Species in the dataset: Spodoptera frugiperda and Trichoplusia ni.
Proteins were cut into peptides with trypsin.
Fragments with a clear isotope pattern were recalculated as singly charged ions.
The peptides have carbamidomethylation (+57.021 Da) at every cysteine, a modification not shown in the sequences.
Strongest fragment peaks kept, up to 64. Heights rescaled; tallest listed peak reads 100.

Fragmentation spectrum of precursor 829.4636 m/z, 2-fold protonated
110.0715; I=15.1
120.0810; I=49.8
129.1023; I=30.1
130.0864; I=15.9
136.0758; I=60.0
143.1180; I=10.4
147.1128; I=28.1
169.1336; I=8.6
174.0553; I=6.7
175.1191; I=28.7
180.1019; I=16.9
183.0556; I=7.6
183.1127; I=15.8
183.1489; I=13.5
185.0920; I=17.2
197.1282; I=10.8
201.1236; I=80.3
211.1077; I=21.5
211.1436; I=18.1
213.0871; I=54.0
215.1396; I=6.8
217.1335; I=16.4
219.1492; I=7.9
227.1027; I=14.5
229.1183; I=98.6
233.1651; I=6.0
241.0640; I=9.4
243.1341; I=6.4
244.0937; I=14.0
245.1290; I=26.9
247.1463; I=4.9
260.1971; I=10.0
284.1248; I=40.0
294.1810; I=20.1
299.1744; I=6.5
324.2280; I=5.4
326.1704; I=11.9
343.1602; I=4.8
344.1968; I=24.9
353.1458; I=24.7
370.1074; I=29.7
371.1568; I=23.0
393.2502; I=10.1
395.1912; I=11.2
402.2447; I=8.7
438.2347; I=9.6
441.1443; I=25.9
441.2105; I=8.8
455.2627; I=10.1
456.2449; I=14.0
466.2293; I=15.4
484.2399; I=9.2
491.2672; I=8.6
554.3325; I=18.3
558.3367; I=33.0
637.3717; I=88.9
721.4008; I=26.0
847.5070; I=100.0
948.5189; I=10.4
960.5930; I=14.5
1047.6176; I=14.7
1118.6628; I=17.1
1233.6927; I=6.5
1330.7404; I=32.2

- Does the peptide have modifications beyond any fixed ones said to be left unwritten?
  No reportable modification.

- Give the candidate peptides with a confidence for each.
  EVVPDASLPLPFVFK
Est. probability: 99%

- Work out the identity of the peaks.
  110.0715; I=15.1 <unassigned>
120.0810; I=49.8 <imm. F>
129.1023; I=30.1 <y1-H2O>
130.0864; I=15.9 <y1-NH3>
136.0758; I=60.0 <unassigned>
143.1180; I=10.4 <unassigned>
147.1128; I=28.1 <y1>
169.1336; I=8.6 <internal-VP-CO>
174.0553; I=6.7 <unassigned>
175.1191; I=28.7 <unassigned>
180.1019; I=16.9 <unassigned>
183.0556; I=7.6 <unassigned>
183.1127; I=15.8 <unassigned>
183.1489; I=13.5 <internal-LP-CO>
185.0920; I=17.2 <internal-PD-CO>
197.1282; I=10.8 <internal-VP>
201.1236; I=80.3 <a2>
211.1077; I=21.5 <b2-H2O>
211.1436; I=18.1 <internal-LP>
213.0871; I=54.0 <internal-PD>
215.1396; I=6.8 <unassigned>
217.1335; I=16.4 <internal-PF-CO>
219.1492; I=7.9 <internal-FV-CO>
227.1027; I=14.5 <unassigned>
229.1183; I=98.6 <b2>
233.1651; I=6.0 <unassigned>
241.0640; I=9.4 <unassigned>
243.1341; I=6.4 <unassigned>
244.0937; I=14.0 <unassigned>
245.1290; I=26.9 <internal-PF>
247.1463; I=4.9 <internal-FV>
260.1971; I=10.0 <unassigned>
284.1248; I=40.0 <internal-PDA>
294.1810; I=20.1 <y2>
299.1744; I=6.5 <unassigned>
324.2280; I=5.4 <internal-LPL>
326.1704; I=11.9 <unassigned>
343.1602; I=4.8 <unassigned>
344.1968; I=24.9 <internal-PFV>
353.1458; I=24.7 <unassigned>
370.1074; I=29.7 <unassigned>
371.1568; I=23.0 <internal-PDAS>
393.2502; I=10.1 <y3>
395.1912; I=11.2 <unassigned>
402.2447; I=8.7 <unassigned>
438.2347; I=9.6 <unassigned>
441.1443; I=25.9 <unassigned>
441.2105; I=8.8 <unassigned>
455.2627; I=10.1 <internal-PLPF>
456.2449; I=14.0 <unassigned>
466.2293; I=15.4 <unassigned>
484.2399; I=9.2 <internal-PDASL>
491.2672; I=8.6 <internal-PFVF>
554.3325; I=18.3 <internal-PLPFV>
558.3367; I=33.0 <unassigned>
637.3717; I=88.9 <y5>
721.4008; I=26.0 <unassigned>
847.5070; I=100.0 <y7>
948.5189; I=10.4 <unassigned>
960.5930; I=14.5 <y8>
1047.6176; I=14.7 <y9>
1118.6628; I=17.1 <y10>
1233.6927; I=6.5 <y11>
1330.7404; I=32.2 <y12>

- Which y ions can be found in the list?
  y1, y2, y3, y5, y7, y8, y9, y10, y11 and y12.

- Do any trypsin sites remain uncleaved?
  No.